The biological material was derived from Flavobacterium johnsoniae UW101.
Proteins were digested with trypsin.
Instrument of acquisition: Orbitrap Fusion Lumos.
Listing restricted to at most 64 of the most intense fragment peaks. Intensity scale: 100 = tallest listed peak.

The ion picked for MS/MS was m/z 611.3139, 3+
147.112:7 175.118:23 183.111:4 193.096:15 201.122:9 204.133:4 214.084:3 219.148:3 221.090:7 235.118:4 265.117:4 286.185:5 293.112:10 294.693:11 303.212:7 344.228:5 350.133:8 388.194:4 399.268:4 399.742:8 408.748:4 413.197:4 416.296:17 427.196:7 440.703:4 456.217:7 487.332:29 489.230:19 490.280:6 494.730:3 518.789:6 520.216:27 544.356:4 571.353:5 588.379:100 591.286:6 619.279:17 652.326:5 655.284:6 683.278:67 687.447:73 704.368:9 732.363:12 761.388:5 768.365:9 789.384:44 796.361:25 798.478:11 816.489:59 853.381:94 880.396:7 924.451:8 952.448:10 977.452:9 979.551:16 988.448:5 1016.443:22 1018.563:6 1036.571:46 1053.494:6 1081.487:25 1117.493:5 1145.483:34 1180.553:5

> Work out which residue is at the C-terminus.
Arginine, i.e. R.

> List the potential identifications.
RM(ox)SEYLGYEVTALKR
Estimated confidence: 99%

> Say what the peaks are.
175.118 is y1, 183.111 is internal VT-H2O, 193.096 is internal GY-CO, 201.122 is internal VT, 221.090 is internal GY, 265.117 is internal EY-CO, 286.185 is y2-NH3, 293.112 is internal EY, 294.693 is y5++, 303.212 is y2, 344.228 is y6++, 350.133 is internal GYE, 399.268 is y3-NH3, 399.742 is y7-H2O++, 408.748 is y7++, 416.296 is y3, 427.196 is b7++, 456.217 is b4-CH4SO, 487.332 is y4, 490.280 is y8++, 518.789 is y9++, 520.216 is b4, 571.353 is y5-NH3, 588.379 is y5, 619.279 is b5-CH4SO, 655.284 is a5, 683.278 is b5, 687.447 is y6, 732.363 is b6-CH4SO, 768.365 is a6, 789.384 is b7-CH4SO, 796.361 is b6, 798.478 is y7-H2O, 816.489 is y7, 853.381 is b7, 952.448 is b8-CH4SO, 979.551 is y8, 988.448 is a8, 1016.443 is b8, 1018.563 is y9-H2O, 1036.571 is y9, 1081.487 is b9-CH4SO, 1117.493 is a9, 1145.483 is b9, 1180.553 is b10-CH4SO